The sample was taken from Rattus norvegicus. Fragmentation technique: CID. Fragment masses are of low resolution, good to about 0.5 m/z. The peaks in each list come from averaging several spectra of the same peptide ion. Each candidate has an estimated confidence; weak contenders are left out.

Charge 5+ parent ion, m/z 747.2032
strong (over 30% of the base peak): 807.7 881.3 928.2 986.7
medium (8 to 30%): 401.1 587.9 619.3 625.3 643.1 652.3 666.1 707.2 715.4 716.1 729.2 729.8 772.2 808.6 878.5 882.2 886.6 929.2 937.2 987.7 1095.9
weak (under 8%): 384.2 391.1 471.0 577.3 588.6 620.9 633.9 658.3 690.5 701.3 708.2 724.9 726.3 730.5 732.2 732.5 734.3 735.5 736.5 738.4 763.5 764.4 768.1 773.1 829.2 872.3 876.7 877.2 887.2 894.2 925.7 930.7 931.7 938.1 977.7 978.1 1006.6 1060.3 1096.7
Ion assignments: 666.1 y_10++, 715.4 y_11++, 772.2 y_12++, 807.7 y_13++, 881.3 y_14++, 886.6 b_16++, 937.2 b_17++, 625.3 b_17+++, 986.7 b_18++, 1095.9 b_20++, 928.2 b_17-H2O++, 707.2 b_13++ or b_19+++
Putative IDs:
1) GTQGKIVDLMKQLDEDTVFALVNYIFFKGKWK [probable]
Modified residues: none
Chemical formula: C175H271N41O47S
From protein: Alpha-1-antiproteinase (Serpina1, P17475)
Residues: 182-213
Species: Rattus norvegicus
Stretches of unproven order: G1-D16, N23-K32